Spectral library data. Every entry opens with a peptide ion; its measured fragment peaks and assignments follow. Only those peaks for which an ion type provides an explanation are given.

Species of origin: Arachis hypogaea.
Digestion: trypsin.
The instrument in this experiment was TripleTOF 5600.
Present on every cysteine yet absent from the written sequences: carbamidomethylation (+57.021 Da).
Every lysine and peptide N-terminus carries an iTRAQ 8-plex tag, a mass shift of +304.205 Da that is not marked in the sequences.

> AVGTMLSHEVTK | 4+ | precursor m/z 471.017
110.071, 49 "immonium H" / 305.211, 58 "cleaved tag" / 348.249, 11 "a1" / 376.254, 100 "b1"
447.319, 10 "a2" / 451.316, 40 "y1" / 459.269, 15 "y5++" / 532.344, 22 "b3"
552.365, 30 "y2" / 615.383, 12 "b4-H2O" / 651.425, 16 "y3" / 762.466, 11 "y4-H2O"
780.475, 16 "y4"
P(correct): 0.99